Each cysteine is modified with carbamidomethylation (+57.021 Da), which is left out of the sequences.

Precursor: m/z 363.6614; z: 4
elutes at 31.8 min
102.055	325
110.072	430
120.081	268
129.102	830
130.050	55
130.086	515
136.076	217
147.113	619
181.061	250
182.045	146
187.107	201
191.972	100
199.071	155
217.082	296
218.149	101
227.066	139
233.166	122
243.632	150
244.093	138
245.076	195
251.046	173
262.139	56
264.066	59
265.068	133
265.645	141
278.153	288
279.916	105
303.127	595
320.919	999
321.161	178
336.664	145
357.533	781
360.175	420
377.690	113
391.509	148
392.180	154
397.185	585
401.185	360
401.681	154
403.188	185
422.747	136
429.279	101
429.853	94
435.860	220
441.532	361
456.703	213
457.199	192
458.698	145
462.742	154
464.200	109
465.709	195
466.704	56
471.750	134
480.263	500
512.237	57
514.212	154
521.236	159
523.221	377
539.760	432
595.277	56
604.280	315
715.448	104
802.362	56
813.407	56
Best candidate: EDETRYHNEMK
Probability correct: 99%
Could also be: n/a
Elemental formula: C59H90N18O23S | Precursor mass error: +1.2 ppm | Matched intensity: 42% | Bond coverage: 7 of 10 | Protein: Transcription factor A, mitochondrial (TFAM, Q00059) | Location: 206-216 | Precursor neutral mass: 1450.616 Da
Identified fragments:
102.055	325 "a1"
110.072	430 "immonium H"
120.081	268 "unknown"
129.102	830 "y1-H2O"
130.050	55 "unknown"
130.086	515 "y1-NH3"
136.076	217 "immonium Y"
147.113	619 "y1"
181.061	250 "unknown"
182.045	146 "unknown"
187.107	201 "unknown"
191.972	100 "unknown"
199.071	155 "unknown"
217.082	296 "a2"
218.149	101 "unknown"
227.066	139 "b2-H2O"
233.166	122 "unknown"
243.632	150 "unknown"
244.093	138 "unknown"
245.076	195 "b2"
251.046	173 "unknown"
262.139	56 "unknown"
264.066	59 "unknown"
265.068	133 "unknown"
265.645	141 "unknown"
278.153	288 "y2"
279.916	105 "unknown"
303.127	595 "unknown"
320.919	999 "unknown"
321.161	178 "unknown"
336.664	145 "unknown"
357.533	781 "unknown"
360.175	420 "y8+++"
377.690	113 "unknown"
391.509	148 "unknown"
392.180	154 "unknown"
397.185	585 "unknown"
401.185	360 "unknown"
401.681	154 "unknown"
403.188	185 "y9+++"
422.747	136 "unknown"
429.279	101 "unknown"
429.853	94 "unknown"
435.860	220 "unknown"
441.532	361 "y10+++"
456.703	213 "unknown"
457.199	192 "b7-H2O++"
458.698	145 "unknown"
462.742	154 "unknown"
464.200	109 "unknown"
465.709	195 "unknown"
466.704	56 "unknown"
471.750	134 "unknown"
480.263	500 "unknown"
512.237	57 "unknown"
514.212	154 "b8-H2O++"
521.236	159 "y4"
523.221	377 "b8++"
539.760	432 "y8++"
595.277	56 "y9-H2O++"
604.280	315 "y9++"
715.448	104 "unknown"
802.362	56 "unknown"
813.407	56 "unknown"

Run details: Biological source: Homo sapiens. Sample conditions: material: colorectal tissue, microdissected cells (FFPE); clinical group: cancer. The protease here was trypsin. The peptide ions were fragmented by HCD.